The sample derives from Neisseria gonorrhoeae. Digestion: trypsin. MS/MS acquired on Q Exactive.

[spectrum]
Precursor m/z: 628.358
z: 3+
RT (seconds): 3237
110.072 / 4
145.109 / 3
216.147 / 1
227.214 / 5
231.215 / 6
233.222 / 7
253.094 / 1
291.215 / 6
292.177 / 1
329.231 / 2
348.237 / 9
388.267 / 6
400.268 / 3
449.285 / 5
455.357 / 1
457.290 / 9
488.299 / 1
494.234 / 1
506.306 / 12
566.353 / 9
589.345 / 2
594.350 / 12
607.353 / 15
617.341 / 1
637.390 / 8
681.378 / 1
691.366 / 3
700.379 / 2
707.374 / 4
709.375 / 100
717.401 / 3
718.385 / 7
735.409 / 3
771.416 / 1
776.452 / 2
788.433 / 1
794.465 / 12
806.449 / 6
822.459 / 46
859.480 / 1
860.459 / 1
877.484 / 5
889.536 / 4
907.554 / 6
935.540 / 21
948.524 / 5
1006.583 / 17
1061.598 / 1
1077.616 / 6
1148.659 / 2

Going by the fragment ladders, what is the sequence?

Precursor neutral mass is 1882.052 Da (m/z 628.358, charge state 3+).

From the C-terminus, the y series, with water plus one proton (19.018) as its origin:
y1 291.215: +272.197 = K(+144.10)
y2 348.237: +57.022 = G
y3 449.285: +101.048 = T
y4 506.306: +57.021 = G
y5 607.353: +101.047 = T
y6 735.409: +128.056 = Q
y7 806.449: +71.040 = A
y8 877.484: +71.035 = A
y9 948.524: +71.040 = A
y10 1061.598: +113.074 = L/I
MH+ - last y ion: 821.46 = a stretch of undetermined residues

b ions, from the N-terminus, starting at a proton (1.007):
b1 216.147: +215.140 = A with the terminal +144.10
b2 329.231: +113.084 = L/I
b3 400.268: +71.037 = A
b4 457.290: +57.022 = G
b5 594.350: +137.060 = H
b6 709.375: +115.025 = D
b7 822.459: +113.084 = L/I
b8 935.540: +113.081 = L/I
b9 1006.583: +71.043 = A
b10 1077.616: +71.033 = A
b11 1148.659: +71.043 = A

It matches (+144.10)-ALAGHDLLAAAQTGTGK(+144.10), which is 1882.052 Da by calculation. Telling L from I takes more than these masses.

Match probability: 99%
Marked peaks:
y1: 291.215
y2: 348.237
y3: 449.285
y4: 506.306
y5: 607.353
y6: 735.409
y7: 806.449
y8: 877.484
y9: 948.524
y10: 1061.598
b1: 216.147
b2: 329.231
b3: 400.268
b4: 457.290
b5: 594.350
b6: 709.375
b7: 822.459
b8: 935.540
b9: 1006.583
b10: 1077.616
b11: 1148.659
y4-H2O: 488.299
y5-H2O: 589.345
y6-H2O: 717.401
y6-NH3: 718.385
y7-H2O: 788.433
y8-H2O: 859.480
y8-NH3: 860.459
b6-H2O: 691.366
a5: 566.353
a6: 681.378
a7: 794.465
a8: 907.554
internal-HD: 253.094
imm(H): 110.072
tag ion: 145.109